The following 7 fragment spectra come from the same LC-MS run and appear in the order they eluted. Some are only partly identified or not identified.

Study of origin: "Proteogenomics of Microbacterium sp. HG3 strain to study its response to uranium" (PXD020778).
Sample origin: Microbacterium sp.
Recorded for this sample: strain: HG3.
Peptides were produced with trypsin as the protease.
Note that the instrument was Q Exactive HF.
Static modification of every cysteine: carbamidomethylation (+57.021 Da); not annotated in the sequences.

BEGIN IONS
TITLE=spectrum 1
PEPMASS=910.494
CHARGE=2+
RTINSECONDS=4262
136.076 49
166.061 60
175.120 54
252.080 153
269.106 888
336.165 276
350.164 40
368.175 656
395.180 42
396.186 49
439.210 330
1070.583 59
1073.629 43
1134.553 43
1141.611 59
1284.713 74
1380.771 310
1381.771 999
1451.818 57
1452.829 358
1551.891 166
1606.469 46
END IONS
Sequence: MHVAPPLVISEEELVR at M+1
P(correct): 90%
Share of listed intensity explained: 77%
Cleavages seen: 4 of 15
Fragment annotation:
1381.77  y12 isotope
269.11  b2
368.18  b3
1452.83  y13 isotope
439.21  b4
1380.77  y12
1451.82  y13
175.12  y1
350.16  b3-H2O

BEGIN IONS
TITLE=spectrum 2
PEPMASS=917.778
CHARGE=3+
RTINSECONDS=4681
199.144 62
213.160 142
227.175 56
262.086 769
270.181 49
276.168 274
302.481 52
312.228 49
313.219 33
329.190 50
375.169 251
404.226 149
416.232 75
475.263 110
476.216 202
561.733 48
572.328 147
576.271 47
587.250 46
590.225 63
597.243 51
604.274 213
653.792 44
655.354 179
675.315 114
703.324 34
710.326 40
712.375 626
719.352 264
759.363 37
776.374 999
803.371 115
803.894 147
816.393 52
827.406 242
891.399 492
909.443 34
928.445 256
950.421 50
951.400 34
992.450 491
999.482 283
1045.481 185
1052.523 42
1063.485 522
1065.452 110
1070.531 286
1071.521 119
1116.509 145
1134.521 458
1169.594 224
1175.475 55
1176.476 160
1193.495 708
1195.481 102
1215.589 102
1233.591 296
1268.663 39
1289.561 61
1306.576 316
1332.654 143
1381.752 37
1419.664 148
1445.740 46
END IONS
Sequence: NMITGAAQM[+31.9898]DGAILVVAATDGPM[+15.9949]AQTR
P(correct): 45%
Alternative assignments: NM[+31.9898]ITGAAQMDGAILVVAATDGPM[+15.9949]AQTR [40%]
These differ only in where the modification sits.
Fragment annotation, taking the likeliest candidate:
776.37  y7
1193.50  b12
712.38  y7-CH4SO
1063.49  y10
891.40  y8
992.45  y9
1134.52  y11
1306.58  b13
1233.59  y12
1070.53  y11-CH4SO
999.48  y10-CH4SO
276.17  y2
719.35  y6
928.45  y9-CH4SO
827.41  y8-CH4SO
1169.59  y12-CH4SO
1045.48  y10-H2O
655.35  y6-CH4SO
1176.48  b12-NH3
404.23  y3
1419.66  b14
1116.51  y11-H2O
1332.65  y13
213.16  internal LV
475.26  y4
1215.59  y12-H2O
199.14  internal VV
1289.56  b13-NH3
227.18  internal IL
1175.48  b12-H2O
270.18  internal VVA
312.23  internal LVV
1445.74  y14
1268.66  y13-CH4SO
1381.75  y14-CH4SO

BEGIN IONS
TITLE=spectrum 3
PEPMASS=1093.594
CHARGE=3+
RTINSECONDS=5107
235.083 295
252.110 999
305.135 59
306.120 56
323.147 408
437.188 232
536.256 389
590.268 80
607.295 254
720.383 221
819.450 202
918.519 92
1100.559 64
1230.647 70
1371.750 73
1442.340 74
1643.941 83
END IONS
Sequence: NHANVAIVVSPQSYPGIIAAIGEGGTSLTQRR at M+2
P(correct): 35%
Alternative assignments: NHANVAIVVSPQSYPAVIAAIADGGTTLSQRR at M+2 [35%]; NHANVAIVVSPQSYPGIIAAIGEGGTSLTQ[+0.9840]RR at M+1 [15%]
Fragment annotation, taking the likeliest candidate:
252.11  b2
323.15  b3
536.26  b5
235.08  b2-NH3
607.30  b6
437.19  b4
720.38  b7
819.45  b8
918.52  b9
590.27  b6-NH3
1230.65  b12
305.14  b3-H2O
306.12  b3-NH3

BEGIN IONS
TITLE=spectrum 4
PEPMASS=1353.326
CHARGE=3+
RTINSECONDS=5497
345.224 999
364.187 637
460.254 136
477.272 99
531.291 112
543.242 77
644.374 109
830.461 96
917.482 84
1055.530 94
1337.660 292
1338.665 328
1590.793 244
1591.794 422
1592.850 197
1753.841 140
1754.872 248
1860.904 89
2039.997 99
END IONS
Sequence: TYVLQDADGQTIESHSISAGLDYPGVGPEHSWLADIGR at M+3
P(correct): 85%
Share of listed intensity explained: 84%
Cleavages seen: 12 of 37
Fragment annotation:
345.22  y3
364.19  b3
1591.79  y15 isotope
1338.67  y12 isotope
1337.66  y12
1590.79  y15
1753.84  y16
460.25  y4
531.29  y5
644.37  y6
477.27  b4
830.46  y7
1055.53  y20++
917.48  y8

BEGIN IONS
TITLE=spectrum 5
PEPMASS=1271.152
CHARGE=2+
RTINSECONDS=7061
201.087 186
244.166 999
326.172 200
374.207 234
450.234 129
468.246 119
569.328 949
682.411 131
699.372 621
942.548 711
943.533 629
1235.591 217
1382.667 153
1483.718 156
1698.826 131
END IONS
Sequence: AEAQGVTVDEIEWAVPYLPIDPK at M+1
P(correct): 60%
Fragment annotation:
244.17  y2
569.33  y5
942.55  y8
699.37  internal PYLPID
374.21  internal PYL
326.17  internal PID
201.09  b2
682.41  y6

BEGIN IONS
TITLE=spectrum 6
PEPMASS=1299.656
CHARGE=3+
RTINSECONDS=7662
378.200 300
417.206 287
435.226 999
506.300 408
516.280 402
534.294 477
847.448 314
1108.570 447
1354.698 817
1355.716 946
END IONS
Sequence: TYLGVVDDESGLYYLRPETAQGIFVNFSNVLTASR at M+2
P(correct): 50%
Alternative assignments: TYLGVVDDESGLYYLRPETAQ[+0.9840]GIFVNFSNVLTASR at M+1 [10%]
The 1 Da shift has two readings: isotope or deamidation.
Fragment annotation, taking the likeliest candidate:
435.23  b4
1354.70  y12
534.29  b5
1108.57  y10
516.28  b5-H2O
847.45  y8
378.20  b3
417.21  b4-H2O

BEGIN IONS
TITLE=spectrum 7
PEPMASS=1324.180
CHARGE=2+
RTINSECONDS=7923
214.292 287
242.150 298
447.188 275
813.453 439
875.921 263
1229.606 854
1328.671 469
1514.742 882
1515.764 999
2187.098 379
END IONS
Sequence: GLAFAPYADLLWVETGEPDIELAR at M+1
P(correct): 85%
Share of listed intensity explained: 70%
Cleavages seen: 6 of 23
Fragment annotation:
1514.74  y13
1229.61  y11
1328.67  y12
813.45  y7
2187.10  y19
242.15  b3
447.19  internal PYAD